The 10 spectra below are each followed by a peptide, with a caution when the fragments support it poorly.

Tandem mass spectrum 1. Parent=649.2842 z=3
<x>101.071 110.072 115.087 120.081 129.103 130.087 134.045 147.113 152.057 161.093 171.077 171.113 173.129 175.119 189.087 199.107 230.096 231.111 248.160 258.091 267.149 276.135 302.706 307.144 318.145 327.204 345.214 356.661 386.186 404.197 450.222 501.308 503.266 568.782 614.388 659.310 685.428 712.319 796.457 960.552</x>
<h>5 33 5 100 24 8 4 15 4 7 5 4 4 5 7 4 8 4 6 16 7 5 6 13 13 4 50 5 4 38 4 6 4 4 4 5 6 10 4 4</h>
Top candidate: FDHSRS(ph)PPNTSHVPC(cam)K
Chance of being right: 80%
Alternative assignments: FDHS(ph)RSPPNTSHVPC(cam)K (5%)
The doubt is over which residue is modified.
Neutral mass: 1944.831 Da
Peak labels for the first candidate: Imm-H 110.072, Imm-F 120.081, y1-18 129.103, y1-17 130.087, y1 147.113, int. TS-28 161.093, int. TS-18 171.077, int. TS 189.087, int. PC(cam)-28 230.096, int. PC(cam) 258.091, y2 307.144, b6-98^2 356.661, y3-18 386.186, y3 404.197, y4 503.266, y10^2 568.782, b6-98 712.319

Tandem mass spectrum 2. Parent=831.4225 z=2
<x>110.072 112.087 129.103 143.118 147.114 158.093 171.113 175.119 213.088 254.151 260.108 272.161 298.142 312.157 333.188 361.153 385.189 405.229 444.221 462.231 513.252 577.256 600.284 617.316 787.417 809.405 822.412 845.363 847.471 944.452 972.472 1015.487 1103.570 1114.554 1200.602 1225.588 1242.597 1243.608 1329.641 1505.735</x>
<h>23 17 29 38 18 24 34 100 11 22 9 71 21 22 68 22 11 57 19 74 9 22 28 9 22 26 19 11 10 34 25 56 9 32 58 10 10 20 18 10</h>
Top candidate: GLTMQVAVERDETGR
Chance of being right: 90%
Precursor error: +6.1 ppm
Neutral mass: 1660.830 Da
Peak labels: Imm-R-17 112.087, a2 143.118, y1-17 158.093, b2 171.113, y1 175.119, b3-18 254.151, int. MQ 260.108, b3 272.161, y3 333.188, int. TMQ 361.153, b4-18 385.189, y4-18 444.221, y4 462.231, b5-18 513.252, y5 577.256, precursor-18^2 822.412, y8-17 944.452, y9-17 1015.487, y10-17 1114.554, b11 1200.602, y11-17 1242.597, b12 1329.641

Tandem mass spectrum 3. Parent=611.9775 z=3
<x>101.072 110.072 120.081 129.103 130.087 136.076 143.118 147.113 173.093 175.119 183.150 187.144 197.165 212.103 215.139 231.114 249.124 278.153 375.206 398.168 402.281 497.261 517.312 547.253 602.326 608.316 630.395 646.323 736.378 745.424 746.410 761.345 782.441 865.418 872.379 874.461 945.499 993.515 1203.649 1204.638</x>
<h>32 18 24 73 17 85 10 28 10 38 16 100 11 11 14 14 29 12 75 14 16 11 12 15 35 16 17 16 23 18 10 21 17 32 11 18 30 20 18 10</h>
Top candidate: KVLETGPGYQDVGDPMK
Chance of being right: 90%
Precursor error: +7.0 ppm
Neutral mass: 1832.911 Da
Peak labels: Imm-Q 101.072, y1-18 129.103, y1-17 130.087, Imm-Y 136.076, y1 147.113, int. GPG 212.103, y2 278.153, y3 375.206, y5 547.253, y6 646.323, y7 761.345, b8 782.441, y8-17 872.379, b9 945.499

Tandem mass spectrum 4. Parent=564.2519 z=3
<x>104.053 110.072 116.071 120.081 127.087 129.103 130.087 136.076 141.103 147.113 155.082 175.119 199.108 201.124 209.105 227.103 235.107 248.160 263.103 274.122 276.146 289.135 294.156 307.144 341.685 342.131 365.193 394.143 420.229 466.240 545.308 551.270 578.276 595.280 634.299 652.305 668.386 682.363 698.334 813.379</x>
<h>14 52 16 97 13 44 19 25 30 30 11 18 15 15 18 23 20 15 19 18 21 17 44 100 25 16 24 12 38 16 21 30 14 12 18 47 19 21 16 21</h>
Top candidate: GVHATEGPEDFMIC(cam)K
Chance of being right: 90%
Precursor error: -9.0 ppm
Neutral mass: 1689.734 Da
Peak labels: Imm-M 104.053, Imm-H 110.072, Imm-F 120.081, int. GP-28 127.087, a2 129.103, y1-17 130.087, y1 147.113, int. GP 155.082, int. PE-28 199.108, int. HA 209.105, int. PE 227.103, int. DF-28 235.107, int. DF 263.103, int. IC(cam) 274.122, b3-18 276.146, y2-18 289.135, b3 294.156, y2 307.144, int. PED 342.131, b4 365.193, int. DFM 394.143, y3 420.229, b5 466.240, y4 551.270, b6 595.280, b7-18 634.299, b7 652.305, y5 698.334

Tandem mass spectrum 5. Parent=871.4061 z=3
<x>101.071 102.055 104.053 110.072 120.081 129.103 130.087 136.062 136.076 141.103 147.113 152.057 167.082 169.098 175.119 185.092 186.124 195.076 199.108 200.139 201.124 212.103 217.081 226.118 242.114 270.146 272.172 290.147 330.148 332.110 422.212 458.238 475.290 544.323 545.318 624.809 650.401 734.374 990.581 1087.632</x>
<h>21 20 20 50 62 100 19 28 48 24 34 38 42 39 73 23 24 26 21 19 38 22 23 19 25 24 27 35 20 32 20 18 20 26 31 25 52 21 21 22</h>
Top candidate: SEDIS(ph)PMTMPATPSPPATAPPAIPR
Chance of being right: 35%
Alternative assignments: SEDISPMTMPATPS(ph)PPATAPPAIPR (25%); SEDISPMTMPAT(ph)PSPPATAPPAIPR (25%); none of these (15%)
The doubt is over which residue is modified.
Neutral mass: 2611.196 Da
Peak labels for the first candidate: Imm-E 102.055, Imm-M 104.053, y1 175.119, b2 217.081, int. PAT 270.146, y2 272.172, int. PMT 330.148, b3 332.110, y11^2 544.323, y6 650.401, y10 990.581, y11 1087.632

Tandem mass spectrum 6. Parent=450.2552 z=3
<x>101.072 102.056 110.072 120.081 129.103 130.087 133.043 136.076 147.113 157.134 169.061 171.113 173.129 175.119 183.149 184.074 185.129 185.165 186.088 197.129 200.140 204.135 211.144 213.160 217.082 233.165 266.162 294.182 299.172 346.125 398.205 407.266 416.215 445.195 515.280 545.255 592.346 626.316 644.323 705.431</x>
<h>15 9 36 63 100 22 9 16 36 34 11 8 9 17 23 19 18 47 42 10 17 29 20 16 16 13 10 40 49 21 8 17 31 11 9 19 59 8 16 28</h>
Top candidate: AKTDEVLGQLFK
Chance of being right: 99%
Precursor error: +2.9 ppm
Neutral mass: 1347.744 Da
Peak labels: Imm-Q 101.072, Imm-E 102.056, Imm-F 120.081, y1-18 129.103, y1-17 130.087, y1 147.113, int. LG 171.113, int. VL-28 185.165, int. GQ 186.088, b2 200.140, y3^2 204.135, int. VL 213.160, int. TD 217.082, y2 294.182, int. LGQ 299.172, int. TDE 346.125, b4-18 398.205, y3 407.266, b4 416.215, int. TDEV 445.195, b5 545.255, y5 592.346, b6-18 626.316, b6 644.323, y6 705.431

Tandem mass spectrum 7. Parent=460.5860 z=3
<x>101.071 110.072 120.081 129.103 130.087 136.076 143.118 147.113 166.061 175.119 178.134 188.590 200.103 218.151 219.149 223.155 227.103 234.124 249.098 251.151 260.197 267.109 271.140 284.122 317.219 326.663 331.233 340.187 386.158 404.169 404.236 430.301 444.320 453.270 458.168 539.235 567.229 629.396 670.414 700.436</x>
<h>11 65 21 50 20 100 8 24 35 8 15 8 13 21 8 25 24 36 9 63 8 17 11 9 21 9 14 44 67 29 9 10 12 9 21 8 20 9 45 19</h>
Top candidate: HEHYLAAQIGIK
Chance of being right: 99%
Precursor error: +0.3 ppm
Neutral mass: 1378.736 Da
Peak labels: Imm-Q 101.071, Imm-H 110.072, y1-18 129.103, y1-17 130.087, Imm-Y 136.076, y1 147.113, int. AQ 200.103, b2-18 249.098, y2 260.197, b2 267.109, int. AAQ 271.140, b4^2 284.122, y3 317.219, b3-18 386.158, b3 404.169, y4 430.301, a4 539.235, b4 567.229, y6 629.396, y7 700.436

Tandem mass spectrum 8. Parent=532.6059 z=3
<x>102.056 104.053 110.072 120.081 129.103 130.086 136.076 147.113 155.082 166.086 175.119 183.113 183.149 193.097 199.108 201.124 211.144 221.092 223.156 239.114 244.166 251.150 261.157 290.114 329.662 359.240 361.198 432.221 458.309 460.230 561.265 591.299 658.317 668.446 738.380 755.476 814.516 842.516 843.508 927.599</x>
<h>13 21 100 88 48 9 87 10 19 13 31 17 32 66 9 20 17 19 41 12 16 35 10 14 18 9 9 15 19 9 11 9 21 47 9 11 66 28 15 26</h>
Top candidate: AKLDYFLSPEGNNK
Chance of being right: 90%
Precursor error: -2.0 ppm
Neutral mass: 1594.796 Da
Peak labels: Imm-E 102.056, Imm-F 120.081, y1-18 129.103, y1-17 130.086, Imm-Y 136.076, y1 147.113, b2-17 183.113, y2 261.157, y6^2 329.662, y4 432.221, y5 561.265, y6 658.317, b6 738.380

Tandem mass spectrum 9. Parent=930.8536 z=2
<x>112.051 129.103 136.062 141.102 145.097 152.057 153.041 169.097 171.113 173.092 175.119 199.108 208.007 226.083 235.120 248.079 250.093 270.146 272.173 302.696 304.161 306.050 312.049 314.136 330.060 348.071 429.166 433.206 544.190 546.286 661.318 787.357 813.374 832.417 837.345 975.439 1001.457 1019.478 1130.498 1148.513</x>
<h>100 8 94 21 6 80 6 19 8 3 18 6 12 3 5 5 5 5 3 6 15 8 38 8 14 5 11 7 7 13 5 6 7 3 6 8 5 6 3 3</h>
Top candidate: APTDDDES(ph)TTSDIEER
Chance of being right: 35%
Alternative assignments: APTDDDEST(ph)TSDIEER (25%); APTDDDESTTS(ph)DIEER (20%); APTDDDESTT(ph)SDIEER (15%)
The doubt is over which residue is modified.
Neutral mass: 1859.693 Da
Peak labels for the first candidate: a2 141.102, b2 169.097, y1 175.119, b3 270.146, y2 304.161, y3 433.206, y4 546.286, y5 661.318, y9-98 1019.478, y10-98 1148.513

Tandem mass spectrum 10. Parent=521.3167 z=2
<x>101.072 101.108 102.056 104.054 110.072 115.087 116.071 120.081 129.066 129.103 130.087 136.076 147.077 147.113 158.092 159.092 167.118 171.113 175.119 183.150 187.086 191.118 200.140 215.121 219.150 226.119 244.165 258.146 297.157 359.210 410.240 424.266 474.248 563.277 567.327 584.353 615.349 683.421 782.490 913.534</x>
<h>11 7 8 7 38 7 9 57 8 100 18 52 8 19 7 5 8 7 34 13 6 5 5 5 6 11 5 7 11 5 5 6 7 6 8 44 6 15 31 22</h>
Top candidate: KMVVPQALR
Chance of being right: 99%
Precursor error: +2.3 ppm
Neutral mass: 1040.619 Da
Peak labels: Imm-Q 101.072, a1 101.108, Imm-M 104.054, y1-17 158.092, y1 175.119, int. PQA 297.157, b3 359.210, int. PQAL 410.240, y5-17 567.327, y5 584.353, y6 683.421, y7 782.490, y8 913.534

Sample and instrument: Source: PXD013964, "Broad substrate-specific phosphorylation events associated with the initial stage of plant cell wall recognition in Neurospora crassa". The biological material was derived from Neurospora crassa. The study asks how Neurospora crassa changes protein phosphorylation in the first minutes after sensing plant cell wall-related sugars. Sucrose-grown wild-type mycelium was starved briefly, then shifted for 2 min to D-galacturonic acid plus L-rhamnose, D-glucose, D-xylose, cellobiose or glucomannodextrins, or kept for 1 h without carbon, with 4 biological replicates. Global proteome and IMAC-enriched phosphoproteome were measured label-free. The enzyme used for digestion was trypsin. Data were collected on Q Exactive.